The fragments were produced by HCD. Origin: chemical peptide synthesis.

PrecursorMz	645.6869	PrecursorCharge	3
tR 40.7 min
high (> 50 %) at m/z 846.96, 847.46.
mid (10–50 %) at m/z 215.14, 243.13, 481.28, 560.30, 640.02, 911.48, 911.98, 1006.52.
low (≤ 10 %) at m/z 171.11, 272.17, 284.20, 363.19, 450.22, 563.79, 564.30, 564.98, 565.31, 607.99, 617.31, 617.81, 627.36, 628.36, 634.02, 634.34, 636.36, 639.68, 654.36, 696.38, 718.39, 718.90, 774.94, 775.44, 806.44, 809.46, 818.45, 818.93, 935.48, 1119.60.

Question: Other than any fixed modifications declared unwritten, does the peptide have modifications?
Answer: No, there is none to report.

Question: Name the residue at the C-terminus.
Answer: Arginine (R)

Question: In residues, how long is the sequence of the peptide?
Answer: A total of 17 residues.

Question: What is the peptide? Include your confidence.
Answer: LEGSLQTHFLLSSLHPR (confidence 99%)

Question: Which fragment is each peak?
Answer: 215.14 a2, 243.13 b2, 272.17 y2, 563.79 b10++, 564.98 y15+++, 607.99 y16+++, 639.68 parent-H2O+++, 640.02 parent-NH3+++, 654.36 y11++, 696.38 y6, 718.39 y12++, 718.90 y12++ isotope, 809.46 y7, 818.45 y14++, 846.96 y15++, 847.46 y15++ isotope, 911.48 y16++, 911.98 y16++ isotope